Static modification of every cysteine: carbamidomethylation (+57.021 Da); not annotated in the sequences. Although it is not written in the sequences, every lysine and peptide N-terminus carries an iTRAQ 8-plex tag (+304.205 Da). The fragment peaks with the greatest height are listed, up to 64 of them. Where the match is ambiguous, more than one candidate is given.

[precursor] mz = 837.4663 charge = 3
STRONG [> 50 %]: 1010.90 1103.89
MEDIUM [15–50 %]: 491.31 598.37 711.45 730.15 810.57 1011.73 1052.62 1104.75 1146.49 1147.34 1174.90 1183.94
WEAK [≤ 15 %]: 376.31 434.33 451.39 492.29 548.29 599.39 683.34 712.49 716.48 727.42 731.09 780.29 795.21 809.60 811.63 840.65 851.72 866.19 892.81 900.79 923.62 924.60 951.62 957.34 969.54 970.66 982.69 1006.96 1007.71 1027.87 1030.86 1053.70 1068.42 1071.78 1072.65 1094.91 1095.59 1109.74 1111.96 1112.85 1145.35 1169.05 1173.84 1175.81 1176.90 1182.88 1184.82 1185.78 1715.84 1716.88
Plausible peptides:
* ADGYVLEGKELEFYLR, good
Chemical formula: C102[13C]14H180N26[15N]2O33 | Matched intensity: 47% | Neutral mass: 2509.377 Da | Stretches of unproven order: Y14-L15
Fragment annotation: 451.39 y3, 598.37 y4, 727.42 y5, 840.65 y6, 969.54 y7, 730.15 y9++, 900.79 y12++, 1010.90 y14++, 1068.42 y15++, 376.31 b1, 491.31 b2, 548.29 b3, 711.45 b4, 810.57 b5, 923.62 b6, 1052.62 b7, 1109.74 b8, 892.81 b11++, 957.34 b12++, 1030.86 b13++, 1169.05 b15++, 434.33 y3-NH3, 951.62 y7-H2O, 683.34 a4, 492.29 b2 iso1, 599.39 y4 iso1, 712.49 b4 iso1, 811.63 b5 iso1, 924.60 b6 iso1, 970.66 y7 iso1, 1053.70 b7 iso1

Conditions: Sample origin: Rattus rattus. The sample: material: INS-1E insulinoma cells; strain: INS-1E. The sample was digested using trypsin. Instrument: LTQ Orbitrap Velos; fragmentation: CID. MS2 resolution: low (0.5 m/z tolerance).